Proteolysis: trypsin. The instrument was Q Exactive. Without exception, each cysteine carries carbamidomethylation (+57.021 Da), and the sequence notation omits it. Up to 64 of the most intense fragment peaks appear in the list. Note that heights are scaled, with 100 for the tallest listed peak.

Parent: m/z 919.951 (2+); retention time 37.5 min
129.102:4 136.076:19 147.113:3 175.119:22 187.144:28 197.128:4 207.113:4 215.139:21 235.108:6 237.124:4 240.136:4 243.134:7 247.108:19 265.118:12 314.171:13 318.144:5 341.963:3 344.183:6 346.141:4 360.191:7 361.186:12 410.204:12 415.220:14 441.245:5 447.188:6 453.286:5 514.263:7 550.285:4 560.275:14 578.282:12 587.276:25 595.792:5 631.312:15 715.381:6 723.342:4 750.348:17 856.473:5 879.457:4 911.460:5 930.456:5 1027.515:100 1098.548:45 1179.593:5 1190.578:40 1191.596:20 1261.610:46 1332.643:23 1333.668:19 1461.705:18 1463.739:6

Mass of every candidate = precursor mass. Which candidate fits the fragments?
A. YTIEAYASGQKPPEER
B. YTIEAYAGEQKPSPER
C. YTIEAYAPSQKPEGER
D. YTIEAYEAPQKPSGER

The answer is C, YTIEAYAPSQKPEGER.

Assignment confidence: firm
Fragment ions: 136.076 imm. Y; 175.119 y1; 187.144 internal-TI-CO; 197.128 internal-TI-H2O; 207.113 internal-AY-CO; 215.139 internal-TI; 235.108 internal-AY; 237.124 a2; 243.134 internal-IE; 247.108 b2-H2O; 265.118 b2; 314.171 internal-IEA; 344.183 internal-TIE; 360.191 b3-H2O; 361.186 y3; 415.220 internal-TIEA; 441.245 internal-PSQK; 514.263 y9²⁺; 550.285 a5; 560.275 b5-H2O; 578.282 b5; 587.276 y5; 631.312 y11²⁺; 715.381 y6; 723.342 b6-H2O; 930.456 y8; 1027.515 y9; 1098.548 y10; 1261.610 y11; 1332.643 y12; 1461.705 y13